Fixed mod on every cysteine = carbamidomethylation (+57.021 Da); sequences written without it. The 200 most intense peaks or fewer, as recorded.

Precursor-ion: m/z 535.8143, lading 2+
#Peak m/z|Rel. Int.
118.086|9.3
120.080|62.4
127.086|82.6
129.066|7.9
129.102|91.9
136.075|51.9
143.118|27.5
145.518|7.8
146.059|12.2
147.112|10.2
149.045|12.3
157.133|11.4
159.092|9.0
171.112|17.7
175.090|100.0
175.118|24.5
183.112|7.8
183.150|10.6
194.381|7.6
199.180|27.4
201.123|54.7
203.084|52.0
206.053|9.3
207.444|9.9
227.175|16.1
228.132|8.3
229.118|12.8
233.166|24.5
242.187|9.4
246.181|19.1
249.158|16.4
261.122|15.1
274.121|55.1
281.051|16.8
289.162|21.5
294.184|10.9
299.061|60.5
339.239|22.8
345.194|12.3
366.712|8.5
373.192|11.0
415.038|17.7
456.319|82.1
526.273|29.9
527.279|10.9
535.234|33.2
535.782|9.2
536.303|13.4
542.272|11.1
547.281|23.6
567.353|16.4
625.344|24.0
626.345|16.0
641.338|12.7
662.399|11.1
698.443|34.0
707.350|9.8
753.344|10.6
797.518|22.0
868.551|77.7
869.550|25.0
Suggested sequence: AMAVLEPLKV 99%
PTMs: none; Elemental formula: C49H87N11O13S; Share of listed intensity explained: 35%; Backbone bonds with an ion: 6 of 9; Neutral mass: 1069.614 Da; Cleavage: one end was not made by the enzyme; Order taken from the database: A1-M2, L5-E6, P7-L8
Marked peaks: a2 at 175.090, y4 at 456.319, y8 at 868.551, b3 at 274.121, b2 at 203.084, y6 at 698.443, y8 iso1 at 869.550, int(PLK) at 339.239, y7 at 797.518, y2 at 246.181, y5-18 at 567.353, a4 at 345.194, b4 at 373.192, y1 at 118.086

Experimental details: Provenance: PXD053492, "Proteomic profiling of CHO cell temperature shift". Sample from Cricetulus griseus. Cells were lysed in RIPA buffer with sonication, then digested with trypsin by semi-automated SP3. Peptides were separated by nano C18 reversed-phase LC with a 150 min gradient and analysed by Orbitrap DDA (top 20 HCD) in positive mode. Sample conditions: strain: CHO-K1 (monoclonal antibody producing); material: cells; medium: SFM-II; treatment: temperature shift to 31 °C. The proteins underwent trypsin digestion. MS/MS on Orbitrap Eclipse, fragmentation by HCD.